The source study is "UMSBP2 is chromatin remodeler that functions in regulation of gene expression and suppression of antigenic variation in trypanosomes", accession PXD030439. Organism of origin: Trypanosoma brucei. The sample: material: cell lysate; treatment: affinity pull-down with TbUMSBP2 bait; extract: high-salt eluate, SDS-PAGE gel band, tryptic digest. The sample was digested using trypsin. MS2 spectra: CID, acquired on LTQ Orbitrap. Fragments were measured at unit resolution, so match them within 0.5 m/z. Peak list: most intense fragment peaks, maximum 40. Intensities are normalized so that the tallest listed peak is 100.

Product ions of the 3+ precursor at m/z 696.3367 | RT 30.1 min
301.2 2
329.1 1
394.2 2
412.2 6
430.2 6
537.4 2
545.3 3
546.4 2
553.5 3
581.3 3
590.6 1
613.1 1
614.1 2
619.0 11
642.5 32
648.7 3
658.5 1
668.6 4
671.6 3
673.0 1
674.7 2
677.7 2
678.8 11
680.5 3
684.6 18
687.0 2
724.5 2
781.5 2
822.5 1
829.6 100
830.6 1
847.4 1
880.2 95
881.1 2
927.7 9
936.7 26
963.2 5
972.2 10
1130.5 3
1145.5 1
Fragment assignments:
553.5,y4
668.6,y5 +D
537.4,y9(2+)
829.6,y14(2+)
880.2,y15(2+) +T
936.7,y16(2+) +L
972.2,y17(2+) +A
648.7,y17(3+)
677.7,y18(3+) +S
430.2,b5
927.7,y16-H2O(2+)
619.0,y16-H2O(3+)
963.2,y17-H2O(2+)
642.5,y17-H2O(3+)
412.2,b5-H2O
Suggested sequence: GSALTPINMESGNFDSKYR - 90%
Modified residues: none; Molecular formula: C89H139N25O31S; Theoretical neutral mass: 2085.9790 Da; Precursor mass error: +4.5 ppm; Cleavages seen: 8 of 18; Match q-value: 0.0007; Organism: Trypanosoma brucei; Neutral mass: 2085.988 Da; Order not fixed by the main ion series: P6-E10, S11-F14, S16-R19